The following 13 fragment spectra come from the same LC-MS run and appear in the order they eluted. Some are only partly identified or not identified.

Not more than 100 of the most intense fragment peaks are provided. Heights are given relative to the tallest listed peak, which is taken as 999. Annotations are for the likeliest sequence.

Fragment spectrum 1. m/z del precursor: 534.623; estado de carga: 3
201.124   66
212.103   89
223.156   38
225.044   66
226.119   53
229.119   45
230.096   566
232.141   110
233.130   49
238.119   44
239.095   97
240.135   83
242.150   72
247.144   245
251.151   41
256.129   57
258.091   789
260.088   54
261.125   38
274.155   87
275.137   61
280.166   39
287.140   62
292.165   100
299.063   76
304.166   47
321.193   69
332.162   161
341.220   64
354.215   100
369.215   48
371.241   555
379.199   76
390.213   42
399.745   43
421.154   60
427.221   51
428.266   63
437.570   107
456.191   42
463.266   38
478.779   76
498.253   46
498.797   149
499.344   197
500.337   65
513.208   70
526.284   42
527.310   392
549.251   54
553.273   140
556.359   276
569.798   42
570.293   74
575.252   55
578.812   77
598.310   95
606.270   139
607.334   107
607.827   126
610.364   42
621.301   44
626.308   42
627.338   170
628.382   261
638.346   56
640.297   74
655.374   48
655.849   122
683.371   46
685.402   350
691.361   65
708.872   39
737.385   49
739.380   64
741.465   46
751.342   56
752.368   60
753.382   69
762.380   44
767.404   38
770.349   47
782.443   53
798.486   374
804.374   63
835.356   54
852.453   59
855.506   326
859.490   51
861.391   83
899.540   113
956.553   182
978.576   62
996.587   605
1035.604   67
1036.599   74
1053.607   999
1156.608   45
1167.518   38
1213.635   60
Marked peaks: none
Possible identities: none found
Precursor neutral mass: 1600.847 Da

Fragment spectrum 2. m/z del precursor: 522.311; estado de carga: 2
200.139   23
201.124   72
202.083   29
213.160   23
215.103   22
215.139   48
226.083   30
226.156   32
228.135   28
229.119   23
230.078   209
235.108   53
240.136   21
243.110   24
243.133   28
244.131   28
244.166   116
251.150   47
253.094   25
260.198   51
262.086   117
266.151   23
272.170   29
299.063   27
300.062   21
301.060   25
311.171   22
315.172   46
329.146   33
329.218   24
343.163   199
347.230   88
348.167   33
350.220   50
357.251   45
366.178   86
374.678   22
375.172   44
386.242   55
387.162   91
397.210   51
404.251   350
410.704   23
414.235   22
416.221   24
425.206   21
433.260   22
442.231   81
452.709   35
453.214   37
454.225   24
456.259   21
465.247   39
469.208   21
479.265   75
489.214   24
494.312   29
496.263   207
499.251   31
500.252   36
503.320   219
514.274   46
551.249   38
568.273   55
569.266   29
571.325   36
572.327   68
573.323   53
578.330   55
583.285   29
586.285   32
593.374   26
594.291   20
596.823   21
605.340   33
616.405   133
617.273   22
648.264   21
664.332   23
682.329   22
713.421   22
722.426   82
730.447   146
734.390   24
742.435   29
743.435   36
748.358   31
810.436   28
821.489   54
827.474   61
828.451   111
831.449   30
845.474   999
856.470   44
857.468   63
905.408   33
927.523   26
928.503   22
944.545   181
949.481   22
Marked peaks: [(260.198, "y2 +LK"), (347.230, "y3 +S"), (404.251, "y4 +G"), (503.320, "y5 +V"), (616.405, "y6 +L"), (730.447, "y7 +N"), (845.474, "y8 +N[+0.9840]"), (944.545, "y9 +V"), (329.218, "y3-H2O"), (386.242, "y4-H2O"), (713.421, "y7-NH3"), (828.451, "y8-NH3"), (414.235, "y8-H2O^2"), (927.523, "y9-NH3"), (200.139, "int(NL-CO)"), (201.124, "int(SL)"), (202.083, "int(N[+0.9840]N-CO)"), (213.160, "int(LV)"), (215.103, "int(VN[+0.9840])"), (228.135, "int(NL)"), (230.078, "int(N[+0.9840]N)"), (244.131, "int(VGS)"), (329.146, "int(VN[+0.9840]N)"), (343.163, "int(N[+0.9840]NL)"), (442.231, "int(VN[+0.9840]NL)")]
Possible identities:
- VVN[+0.9840]NLVGSLK | 98%
Elemental formula: C46H82N12O15
Theoretical neutral mass: 1042.6023 Da
Explained intensity: 51%
Precursor neutral mass: 1042.607 Da

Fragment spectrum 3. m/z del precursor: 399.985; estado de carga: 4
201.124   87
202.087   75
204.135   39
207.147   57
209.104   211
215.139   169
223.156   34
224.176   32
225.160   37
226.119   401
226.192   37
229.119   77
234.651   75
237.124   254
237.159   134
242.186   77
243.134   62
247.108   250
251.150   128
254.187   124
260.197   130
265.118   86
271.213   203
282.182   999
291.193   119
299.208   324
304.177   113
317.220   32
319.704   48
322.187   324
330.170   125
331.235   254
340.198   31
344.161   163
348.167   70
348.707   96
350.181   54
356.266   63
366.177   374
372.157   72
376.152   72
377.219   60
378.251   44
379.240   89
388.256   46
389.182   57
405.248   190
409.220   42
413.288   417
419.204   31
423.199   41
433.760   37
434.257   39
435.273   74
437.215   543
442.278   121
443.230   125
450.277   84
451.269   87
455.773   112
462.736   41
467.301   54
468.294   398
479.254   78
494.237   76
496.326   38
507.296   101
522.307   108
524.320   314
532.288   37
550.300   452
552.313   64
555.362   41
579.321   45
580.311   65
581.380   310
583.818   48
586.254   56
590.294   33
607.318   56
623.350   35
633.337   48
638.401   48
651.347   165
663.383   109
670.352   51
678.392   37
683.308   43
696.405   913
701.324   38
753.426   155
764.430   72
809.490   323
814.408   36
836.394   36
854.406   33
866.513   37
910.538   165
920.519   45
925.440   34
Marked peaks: [(260.197, "y2 +IK"), (331.235, "y3 +A"), (468.294, "y4 +H"), (234.651, "y4^2"), (581.380, "y5 +L"), (291.193, "y5^2"), (696.405, "y6 +D"), (348.707, "y6^2"), (809.490, "y7 +L"), (405.248, "y7^2"), (910.538, "y8 +T"), (455.773, "y8^2"), (299.208, "b2 +[+57.0215]-KL"), (524.320, "b4 +PQ"), (242.186, "y2-H2O"), (678.392, "y6-H2O"), (282.182, "b2-NH3"), (378.251, "b3-H2O"), (507.296, "b4-NH3"), (670.352, "b5-NH3"), (271.213, "a2"), (496.326, "a4"), (201.124, "int(LD-CO)"), (209.104, "int(HA)"), (215.139, "int(TL)"), (223.156, "int(LH-CO)"), (226.119, "int(PQ)"), (229.119, "int(LD)"), (237.124, "int(YT-CO)"), (247.108, "int(YT-H2O)"), (251.150, "int(LH)"), (265.118, "int(YT)"), (322.187, "int(LHA)"), (366.177, "int(DLH)"), (389.182, "int(PQY)"), (435.273, "int(LHAI)"), (437.215, "int(DLHA)")]
Possible identities:
- [+57.0215]-KLPQYTLDLHAIK | 45%
- K[+57.0215]LPQYTLDLHAIK | 25%
These differ only in where the modification sits.
Precursor neutral mass: 1595.911 Da

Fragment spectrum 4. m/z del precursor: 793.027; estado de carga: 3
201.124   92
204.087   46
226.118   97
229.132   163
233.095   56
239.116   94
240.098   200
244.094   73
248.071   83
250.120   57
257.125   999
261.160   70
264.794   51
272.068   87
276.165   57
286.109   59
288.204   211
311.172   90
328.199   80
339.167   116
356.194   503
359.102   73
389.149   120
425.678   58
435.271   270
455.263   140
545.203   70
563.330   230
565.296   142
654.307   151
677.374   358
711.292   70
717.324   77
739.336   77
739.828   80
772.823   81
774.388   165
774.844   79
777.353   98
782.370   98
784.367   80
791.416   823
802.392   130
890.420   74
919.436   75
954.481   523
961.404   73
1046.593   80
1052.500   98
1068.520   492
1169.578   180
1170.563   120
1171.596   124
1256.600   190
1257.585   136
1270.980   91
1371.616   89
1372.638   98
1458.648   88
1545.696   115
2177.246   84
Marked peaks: [(288.204, "y2 +LR"), (435.271, "y3 +F"), (563.330, "y4 +Q"), (677.374, "y5 +N"), (791.416, "y6 +N"), (954.481, "y7 +Y"), (1068.520, "y8 +N"), (1169.578, "y9 +T"), (1256.600, "y10 +S"), (1545.696, "y13 +SSD"), (961.404, "y16^2 +EC[+57.0215]S"), (257.125, "b3 +NAA"), (356.194, "b4 +V"), (455.263, "b5 +V"), (774.388, "y6-NH3"), (239.116, "b3-H2O"), (240.098, "b3-NH3"), (339.167, "b4-NH3"), (229.132, "a3"), (328.199, "a4"), (248.071, "int(C[+57.0215]S)"), (261.160, "int(FL)"), (389.149, "int(VEC[+57.0215])")]
Possible identities:
- NAAVVEC[+57.0215]SSSDSTNYNNQFLR at M+1 | 99%
Elemental formula: C97H150N30O38S
Theoretical neutral mass: 2375.0448 Da
Explained intensity: 65%
Precursor neutral mass: 2376.059 Da (M+1 peak)

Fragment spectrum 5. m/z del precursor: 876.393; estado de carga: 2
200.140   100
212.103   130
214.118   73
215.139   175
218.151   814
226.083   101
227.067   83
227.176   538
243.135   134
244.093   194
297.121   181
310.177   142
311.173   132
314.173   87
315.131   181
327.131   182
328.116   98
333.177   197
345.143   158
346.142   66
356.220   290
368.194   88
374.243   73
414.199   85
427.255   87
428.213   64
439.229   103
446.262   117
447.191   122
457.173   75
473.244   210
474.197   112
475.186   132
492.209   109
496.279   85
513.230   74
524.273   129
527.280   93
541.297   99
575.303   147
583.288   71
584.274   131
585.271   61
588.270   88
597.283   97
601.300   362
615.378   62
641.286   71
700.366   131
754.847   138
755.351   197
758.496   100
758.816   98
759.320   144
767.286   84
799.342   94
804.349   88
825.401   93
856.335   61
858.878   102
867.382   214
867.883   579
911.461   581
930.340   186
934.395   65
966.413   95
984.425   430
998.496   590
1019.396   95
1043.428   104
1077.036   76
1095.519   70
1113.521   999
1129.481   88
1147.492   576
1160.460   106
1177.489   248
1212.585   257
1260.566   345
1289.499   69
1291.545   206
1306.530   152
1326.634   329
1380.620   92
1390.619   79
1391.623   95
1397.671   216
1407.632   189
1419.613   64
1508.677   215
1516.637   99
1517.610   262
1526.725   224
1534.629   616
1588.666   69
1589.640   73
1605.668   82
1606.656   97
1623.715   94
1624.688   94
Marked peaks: [(218.151, "y2 +AK"), (333.177, "y3 +D"), (446.262, "y4 +L"), (575.303, "y5 +E"), (799.342, "y7 +SD[+21.9819]"), (984.425, "y9 +GQ"), (1147.492, "y10 +Y"), (1260.566, "y11 +L"), (1407.632, "y12 +F"), (1508.677, "y13 +T"), (754.847, "y13^2"), (1623.715, "y14 +D"), (244.093, "b2 +QD"), (345.143, "b3 +T"), (492.209, "b4 +F"), (1177.489, "b10"), (1306.530, "b11 +E"), (1419.613, "b12 +L"), (1534.629, "b13 +D"), (1605.668, "b14 +A"), (200.140, "y2-H2O"), (966.413, "y9-H2O"), (1129.481, "y10-H2O"), (1390.619, "y12-NH3"), (226.083, "b2-H2O"), (227.067, "b2-NH3"), (327.131, "b3-H2O"), (328.116, "b3-NH3"), (474.197, "b4-H2O"), (475.186, "b4-NH3"), (588.270, "b5-NH3"), (1160.460, "b10-NH3"), (1289.499, "b11-NH3"), (1516.637, "b13-H2O"), (1517.610, "b13-NH3"), (1588.666, "b14-NH3"), (867.382, "precursor-H2O^2"), (867.883, "precursor-NH3^2"), (215.139, "int(EL-CO)"), (243.135, "int(EL)"), (755.351, "y13^2 13C"), (1391.623, "y12-NH3 13C")]
Possible identities:
- QDTFLYGQSDELDAK plus a sodium ion in place of a proton (+21.982 Da), site not determined | 90%
Precursor neutral mass: 1750.771 Da

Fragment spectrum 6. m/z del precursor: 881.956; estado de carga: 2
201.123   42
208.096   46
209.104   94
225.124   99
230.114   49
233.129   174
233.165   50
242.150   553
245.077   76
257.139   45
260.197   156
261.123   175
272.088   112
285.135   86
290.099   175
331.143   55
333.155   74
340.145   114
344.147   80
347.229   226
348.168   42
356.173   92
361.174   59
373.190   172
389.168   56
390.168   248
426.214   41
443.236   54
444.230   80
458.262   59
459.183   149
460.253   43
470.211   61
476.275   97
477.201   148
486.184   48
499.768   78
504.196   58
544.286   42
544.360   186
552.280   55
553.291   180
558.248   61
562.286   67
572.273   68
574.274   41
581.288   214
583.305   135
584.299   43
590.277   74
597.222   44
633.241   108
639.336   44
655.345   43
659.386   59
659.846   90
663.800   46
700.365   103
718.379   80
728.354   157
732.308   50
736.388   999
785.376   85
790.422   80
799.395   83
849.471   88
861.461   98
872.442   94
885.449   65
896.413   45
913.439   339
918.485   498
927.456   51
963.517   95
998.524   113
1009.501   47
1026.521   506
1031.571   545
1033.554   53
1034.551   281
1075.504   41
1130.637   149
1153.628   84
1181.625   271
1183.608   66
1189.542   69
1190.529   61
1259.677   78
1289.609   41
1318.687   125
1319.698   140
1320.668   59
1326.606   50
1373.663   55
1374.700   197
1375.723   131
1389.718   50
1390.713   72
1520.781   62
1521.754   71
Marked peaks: [(260.197, "y2 +LK"), (347.229, "y3 +S"), (476.275, "y4 +E"), (639.336, "y5 +Y"), (736.388, "y6 +P"), (849.471, "y7 +I"), (963.517, "y8 +N"), (1034.551, "y9 +A"), (1181.625, "y10 +F"), (1318.687, "y11 +H"), (659.846, "y11^2"), (1389.718, "y12 +A"), (242.150, "b2 +LQ"), (373.190, "b3 +M"), (444.230, "b4 +A"), (581.288, "b5 +H"), (728.354, "b6 +F"), (799.395, "b7 +A"), (913.439, "b8 +N"), (1026.521, "b9 +I"), (562.286, "b10^2 +P"), (458.262, "y4-H2O"), (718.379, "y6-H2O"), (225.124, "b2-NH3"), (426.214, "b4-H2O"), (896.413, "b8-NH3"), (1009.501, "b9-NH3"), (553.291, "b10-H2O^2"), (700.365, "a6"), (998.524, "a9"), (872.442, "precursor-H2O^2"), (201.123, "int(SL)"), (209.104, "int(AH)"), (233.129, "int(PY-CO)"), (257.139, "int(HF-CO)"), (261.123, "int(PY)"), (285.135, "int(HF)"), (331.143, "int(QMA)"), (333.155, "int(FAN)"), (340.145, "int(MAH)"), (356.173, "int(AHF)"), (390.168, "int(PYE)"), (477.201, "int(PYES)"), (1319.698, "y11 13C"), (1390.713, "y12 13C")]
Possible identities:
- LQMAHFANIPYESLK at M+1 | 98%
Elemental formula: C81H124N20O22S
Theoretical neutral mass: 1760.8920 Da
Explained intensity: 59%
Precursor neutral mass: 1761.897 Da (M+1 peak)

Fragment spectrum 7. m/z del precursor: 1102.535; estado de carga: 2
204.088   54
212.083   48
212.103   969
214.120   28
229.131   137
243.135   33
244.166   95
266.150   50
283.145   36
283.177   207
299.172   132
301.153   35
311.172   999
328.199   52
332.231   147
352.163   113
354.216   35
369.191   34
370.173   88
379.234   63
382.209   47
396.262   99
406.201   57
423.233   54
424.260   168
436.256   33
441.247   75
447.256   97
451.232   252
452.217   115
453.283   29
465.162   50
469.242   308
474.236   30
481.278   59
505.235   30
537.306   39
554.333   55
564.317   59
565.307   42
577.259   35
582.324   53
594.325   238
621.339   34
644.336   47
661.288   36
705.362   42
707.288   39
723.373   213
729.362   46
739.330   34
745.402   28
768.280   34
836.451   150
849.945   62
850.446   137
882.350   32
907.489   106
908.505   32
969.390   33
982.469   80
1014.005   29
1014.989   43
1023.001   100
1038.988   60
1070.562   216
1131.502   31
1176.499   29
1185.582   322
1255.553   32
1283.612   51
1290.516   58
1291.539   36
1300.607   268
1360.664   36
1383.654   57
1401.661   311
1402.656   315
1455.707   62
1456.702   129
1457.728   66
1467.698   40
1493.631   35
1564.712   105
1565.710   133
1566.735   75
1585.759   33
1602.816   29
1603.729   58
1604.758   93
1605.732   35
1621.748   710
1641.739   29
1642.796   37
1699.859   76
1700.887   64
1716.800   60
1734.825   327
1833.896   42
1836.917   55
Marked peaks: [(332.231, "y3 +GKK"), (447.256, "y4 +D"), (594.325, "y5 +F"), (723.373, "y6 +E"), (836.451, "y7 +L"), (907.489, "y8 +A"), (1070.562, "y9 +Y"), (1185.582, "y10 +D"), (1300.607, "y11 +N[+0.9840]"), (1401.661, "y12 +T"), (1564.712, "y13 +Y"), (1621.748, "y14 +G"), (1734.825, "y15 +I"), (1833.896, "y16 +V"), (1023.001, "y18^2 +PN"), (370.173, "b4"), (469.242, "b5 +V"), (582.324, "b6 +I"), (705.362, "y6-H2O"), (1383.654, "y12-H2O"), (1603.729, "y14-H2O"), (1716.800, "y15-H2O"), (1014.005, "y18-H2O^2"), (352.163, "b4-H2O"), (451.232, "b5-H2O"), (452.217, "b5-NH3"), (564.317, "b6-H2O"), (621.339, "b7-H2O"), (441.247, "a5"), (554.333, "a6"), (212.103, "int(PN)"), (214.120, "int(NV)"), (243.135, "int(LE)"), (301.153, "int(DGK)"), (311.172, "int(PNV)"), (382.209, "int(APNV)"), (465.162, "int(N[+0.9840]DYA)"), (481.278, "int(PNVIG)"), (1402.656, "y12 13C"), (1565.710, "y13 13C")]
Possible identities:
- SAPNVIGYTN[+0.9840]DYALEFDGKK at M+1 | 90%
Elemental formula: C99H147N23O34
Theoretical neutral mass: 2202.0481 Da
Explained intensity: 68%
Precursor neutral mass: 2203.055 Da (M+1 peak)

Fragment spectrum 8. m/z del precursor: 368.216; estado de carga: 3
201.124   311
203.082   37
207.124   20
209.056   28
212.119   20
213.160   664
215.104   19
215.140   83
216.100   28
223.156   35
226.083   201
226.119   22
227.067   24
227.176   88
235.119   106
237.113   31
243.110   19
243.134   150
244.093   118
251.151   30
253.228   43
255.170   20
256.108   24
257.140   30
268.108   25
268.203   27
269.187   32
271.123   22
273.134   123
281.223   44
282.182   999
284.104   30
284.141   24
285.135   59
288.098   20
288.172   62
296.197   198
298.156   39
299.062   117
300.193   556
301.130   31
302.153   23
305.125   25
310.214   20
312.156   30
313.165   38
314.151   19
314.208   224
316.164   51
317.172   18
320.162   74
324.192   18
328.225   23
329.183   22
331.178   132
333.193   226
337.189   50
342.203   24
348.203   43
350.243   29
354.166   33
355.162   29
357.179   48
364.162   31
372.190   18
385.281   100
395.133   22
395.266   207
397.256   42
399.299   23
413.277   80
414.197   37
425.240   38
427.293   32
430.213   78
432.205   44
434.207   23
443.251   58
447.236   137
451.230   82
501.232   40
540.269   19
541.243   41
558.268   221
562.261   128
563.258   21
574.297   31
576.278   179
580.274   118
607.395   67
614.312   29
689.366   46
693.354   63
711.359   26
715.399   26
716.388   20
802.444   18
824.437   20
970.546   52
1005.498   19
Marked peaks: [(333.193, "y2 +WK"), (447.236, "y3 +N"), (576.278, "y4 +E"), (689.366, "y5 +L"), (802.444, "y6 +L"), (213.160, "b2 +VL"), (300.193, "b3 +S"), (413.277, "b4 +L"), (316.164, "y2-NH3"), (430.213, "y3-NH3"), (558.268, "y4-H2O"), (282.182, "b3-H2O"), (395.266, "b4-H2O"), (385.281, "a4"), (201.124, "int(LS)"), (215.140, "int(LE-CO)"), (216.100, "int(EN-CO)"), (226.083, "int(EN-H2O)"), (227.176, "int(LL)"), (243.134, "int(LE)"), (244.093, "int(EN)"), (273.134, "int(NW-CO)"), (296.197, "int(LSL-H2O)"), (301.130, "int(NW)"), (314.208, "int(LSL)"), (357.179, "int(LEN)"), (427.293, "int(LSLL)"), (443.251, "int(SLLE)")]
Possible identities:
- VLSLLENWK at M+1 | 99%
Elemental formula: C52H84N12O14
Theoretical neutral mass: 1100.6230 Da
Explained intensity: 66%
Precursor neutral mass: 1101.626 Da (M+1 peak)

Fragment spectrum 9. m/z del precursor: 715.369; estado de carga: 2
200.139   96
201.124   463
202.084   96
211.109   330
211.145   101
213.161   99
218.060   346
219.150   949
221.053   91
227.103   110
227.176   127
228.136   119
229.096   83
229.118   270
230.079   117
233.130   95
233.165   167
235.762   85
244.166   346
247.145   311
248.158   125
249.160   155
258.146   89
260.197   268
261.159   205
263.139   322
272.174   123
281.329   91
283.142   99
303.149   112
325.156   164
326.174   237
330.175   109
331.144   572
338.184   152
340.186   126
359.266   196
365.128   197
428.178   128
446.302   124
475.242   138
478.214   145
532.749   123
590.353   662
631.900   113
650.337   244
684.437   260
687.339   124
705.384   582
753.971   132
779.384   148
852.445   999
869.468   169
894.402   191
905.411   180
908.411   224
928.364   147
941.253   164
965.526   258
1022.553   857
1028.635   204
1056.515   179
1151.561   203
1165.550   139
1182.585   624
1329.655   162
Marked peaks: [(260.197, "y2 +LK"), (359.266, "y3 +V"), (446.302, "y4 +S"), (590.353, "y6 +GS"), (705.384, "y7 +D"), (852.445, "y8 +F"), (965.526, "y9 +L"), (1022.553, "y10 +G"), (1182.585, "y11 +C[+57.0215]"), (1329.655, "y12 +F"), (247.145, "b2 +VF"), (1165.550, "y11-NH3"), (219.150, "a2"), (331.144, "int(C[+57.0215]GL)"), (365.128, "int(FC[+57.0215]G)"), (478.214, "int(FC[+57.0215]GL)")]
Possible identities:
- VFC[+57.0215]GLFDGSSVLK at M+1 | 99%
Elemental formula: C65H101N15O19S
Theoretical neutral mass: 1427.7119 Da
Explained intensity: 46%
Precursor neutral mass: 1428.723 Da (M+1 peak)

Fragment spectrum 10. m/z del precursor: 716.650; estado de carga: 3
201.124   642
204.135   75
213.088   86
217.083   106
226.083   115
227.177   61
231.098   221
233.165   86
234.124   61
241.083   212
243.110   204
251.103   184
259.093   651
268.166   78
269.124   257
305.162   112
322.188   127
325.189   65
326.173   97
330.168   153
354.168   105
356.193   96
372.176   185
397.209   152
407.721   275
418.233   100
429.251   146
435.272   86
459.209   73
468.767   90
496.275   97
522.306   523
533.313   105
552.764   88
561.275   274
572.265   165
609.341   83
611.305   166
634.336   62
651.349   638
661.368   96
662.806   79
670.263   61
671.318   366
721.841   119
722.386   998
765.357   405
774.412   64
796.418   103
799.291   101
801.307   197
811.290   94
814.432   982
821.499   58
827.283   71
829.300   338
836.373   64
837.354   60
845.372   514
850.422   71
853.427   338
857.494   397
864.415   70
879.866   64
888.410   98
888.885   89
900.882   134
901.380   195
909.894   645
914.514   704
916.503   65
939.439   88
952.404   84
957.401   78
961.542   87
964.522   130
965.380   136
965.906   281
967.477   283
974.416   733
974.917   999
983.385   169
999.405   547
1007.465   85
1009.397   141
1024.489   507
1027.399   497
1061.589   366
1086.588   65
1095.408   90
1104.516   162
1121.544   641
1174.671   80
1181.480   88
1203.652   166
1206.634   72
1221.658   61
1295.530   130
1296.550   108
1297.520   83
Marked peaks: none
Possible identities: unknown
Precursor neutral mass: 2146.928 Da

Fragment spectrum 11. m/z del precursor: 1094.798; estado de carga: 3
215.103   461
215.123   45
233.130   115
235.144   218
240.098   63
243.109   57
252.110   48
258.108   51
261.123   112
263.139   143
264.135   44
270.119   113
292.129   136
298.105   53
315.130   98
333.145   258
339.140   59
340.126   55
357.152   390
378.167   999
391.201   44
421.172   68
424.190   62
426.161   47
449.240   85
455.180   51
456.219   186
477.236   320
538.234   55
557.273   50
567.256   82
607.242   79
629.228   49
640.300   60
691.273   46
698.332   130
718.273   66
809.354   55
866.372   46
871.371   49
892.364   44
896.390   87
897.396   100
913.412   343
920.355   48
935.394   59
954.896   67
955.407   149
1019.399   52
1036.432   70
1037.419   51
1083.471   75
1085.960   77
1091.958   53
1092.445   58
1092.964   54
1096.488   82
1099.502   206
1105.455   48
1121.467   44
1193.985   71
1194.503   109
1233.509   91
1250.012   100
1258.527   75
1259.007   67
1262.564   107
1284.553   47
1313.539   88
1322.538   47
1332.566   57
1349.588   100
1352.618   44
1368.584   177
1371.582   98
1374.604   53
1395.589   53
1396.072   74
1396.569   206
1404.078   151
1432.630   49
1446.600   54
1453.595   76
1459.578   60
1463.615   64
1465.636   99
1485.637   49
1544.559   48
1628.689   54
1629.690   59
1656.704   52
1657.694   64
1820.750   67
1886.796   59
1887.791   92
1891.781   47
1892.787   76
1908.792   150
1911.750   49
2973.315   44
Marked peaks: none
Possible identities: no confident match
Precursor neutral mass: 3281.372 Da

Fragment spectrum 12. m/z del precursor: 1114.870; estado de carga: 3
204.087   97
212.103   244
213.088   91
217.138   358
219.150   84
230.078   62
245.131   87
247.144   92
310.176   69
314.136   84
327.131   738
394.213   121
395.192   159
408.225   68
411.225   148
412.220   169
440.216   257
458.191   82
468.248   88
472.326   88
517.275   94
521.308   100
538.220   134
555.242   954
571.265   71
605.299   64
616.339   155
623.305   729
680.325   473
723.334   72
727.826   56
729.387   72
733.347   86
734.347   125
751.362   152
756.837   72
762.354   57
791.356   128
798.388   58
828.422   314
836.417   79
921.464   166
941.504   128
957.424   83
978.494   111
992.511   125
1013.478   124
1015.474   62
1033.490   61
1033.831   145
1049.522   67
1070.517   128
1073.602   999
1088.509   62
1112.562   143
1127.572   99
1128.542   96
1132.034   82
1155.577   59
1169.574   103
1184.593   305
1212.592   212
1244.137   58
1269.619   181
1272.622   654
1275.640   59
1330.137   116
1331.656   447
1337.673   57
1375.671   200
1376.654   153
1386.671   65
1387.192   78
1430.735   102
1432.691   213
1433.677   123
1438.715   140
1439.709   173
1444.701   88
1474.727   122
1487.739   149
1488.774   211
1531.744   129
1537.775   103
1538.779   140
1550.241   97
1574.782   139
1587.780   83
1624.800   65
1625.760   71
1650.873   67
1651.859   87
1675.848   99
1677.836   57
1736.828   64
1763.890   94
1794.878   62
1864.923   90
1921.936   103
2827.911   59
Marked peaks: [(310.176, "y2 +YK"), (411.225, "y3 +T"), (623.305, "y5 +PD"), (751.362, "y6 +Q"), (921.464, "y8 +GI"), (992.511, "y9 +A"), (1155.577, "y10 +Y"), (1212.592, "y11 +G"), (1375.671, "y12 +Y"), (1474.727, "y13 +V"), (1088.509, "y18^2"), (1132.034, "y19^2 +S"), (1272.622, "y22^2 +PAL"), (1330.137, "y23^2 +D"), (1386.671, "y24^2 +L"), (1033.490, "y27^3 +PND"), (245.131, "b2 +ML"), (571.265, "b5 +PND"), (605.299, "y5-H2O"), (733.347, "y6-H2O"), (734.347, "y6-NH3"), (1763.890, "y15-H2O"), (217.138, "a2"), (314.136, "int(PDT)"), (327.131, "int(PND)"), (440.216, "int(LPND)"), (458.191, "int(NDLD)"), (555.242, "int(PNDLD)"), (1033.831, "y27^3 13C")]
Possible identities:
- MLPNDLDPALSFC[+57.0215]SH[+57.0215]LVYGYAGIQPDTYK | 65%
Precursor neutral mass: 3341.588 Da

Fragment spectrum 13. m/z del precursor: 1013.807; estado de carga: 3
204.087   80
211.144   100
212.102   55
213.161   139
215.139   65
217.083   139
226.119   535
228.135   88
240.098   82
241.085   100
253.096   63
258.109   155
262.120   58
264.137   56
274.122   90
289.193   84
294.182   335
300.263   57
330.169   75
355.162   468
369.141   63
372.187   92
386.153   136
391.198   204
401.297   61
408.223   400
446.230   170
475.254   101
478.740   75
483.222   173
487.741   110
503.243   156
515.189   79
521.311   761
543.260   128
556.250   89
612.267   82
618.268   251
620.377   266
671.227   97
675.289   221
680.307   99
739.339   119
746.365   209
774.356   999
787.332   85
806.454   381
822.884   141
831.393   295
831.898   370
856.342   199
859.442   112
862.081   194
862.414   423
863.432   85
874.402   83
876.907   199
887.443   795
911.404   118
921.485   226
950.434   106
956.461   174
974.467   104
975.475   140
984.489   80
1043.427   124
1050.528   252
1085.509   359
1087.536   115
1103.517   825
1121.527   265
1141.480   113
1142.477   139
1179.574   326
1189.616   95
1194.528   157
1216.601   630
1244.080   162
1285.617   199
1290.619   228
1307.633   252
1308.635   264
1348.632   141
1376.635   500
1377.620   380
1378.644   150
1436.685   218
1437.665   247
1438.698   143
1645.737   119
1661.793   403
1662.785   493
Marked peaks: [(294.182, "y2 +FK"), (408.223, "y3 +N"), (521.311, "y4 +L"), (620.377, "y5 +V"), (806.454, "y6 +W"), (921.485, "y7 +D"), (1050.528, "y8 +E"), (1179.574, "y9 +E"), (1307.633, "y10 +Q"), (1436.685, "y11 +E"), (1661.793, "y13 +PQ"), (831.393, "y13^2"), (911.404, "y14^2 +C[+57.0215]"), (503.243, "b4"), (618.268, "b5 +D"), (675.289, "b6 +G"), (774.356, "b7 +V"), (887.443, "b8 +I"), (974.467, "b9 +S"), (487.741, "b9^2"), (1103.517, "b10 +E"), (1216.601, "b11 +I"), (1376.635, "b12 +C[+57.0215]"), (391.198, "y3-NH3"), (1290.619, "y10-NH3"), (822.884, "y13-NH3^2"), (956.461, "b9-H2O"), (478.740, "b9-H2O^2"), (1085.509, "b10-H2O"), (543.260, "b10-H2O^2"), (1437.665, "b24-NH3^2"), (746.365, "a7"), (859.442, "a8"), (1348.632, "a12"), (213.161, "int(VI)"), (217.083, "int(SE)"), (226.119, "int(PQ)"), (228.135, "int(LN)"), (240.098, "int(QE-H2O)"), (253.096, "int(HD)"), (258.109, "int(QE)"), (262.120, "int(NF)"), (274.122, "int(IC[+57.0215])"), (330.169, "int(ISE)"), (355.162, "int(PQE)"), (386.153, "int(C[+57.0215]PQ)"), (483.222, "int(PQEQ)"), (515.189, "int(C[+57.0215]PQE)"), (612.267, "int(PQEQE)"), (831.898, "y13^2 13C"), (975.475, "b9 13C"), (1308.635, "y10 13C"), (1662.785, "y13 13C")]
Possible identities:
- FAFHDGVISEIC[+57.0215]PQEQEEDWVLNFK at M+2 | 90%
- FAFHDGVISEIC[+57.0215]PQ[+0.9840]EQEEDWVLNFK at M+1 | 10%
The 1 Da shift has two readings: isotope or deamidation.
Elemental formula: C138H197N33O43S
Theoretical neutral mass: 3036.3964 Da
Explained intensity: 74%
Precursor neutral mass: 3038.399 Da (M+2 peak)

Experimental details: The sample was obtained from Galleria mellonella. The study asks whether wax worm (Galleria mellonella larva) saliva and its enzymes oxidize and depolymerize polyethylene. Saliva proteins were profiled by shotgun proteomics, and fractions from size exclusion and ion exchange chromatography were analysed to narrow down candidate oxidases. The sample: material: saliva; time: larva; medium: beeswax. The digest was prepared with trypsin. Spectra were acquired on Q Exactive HF.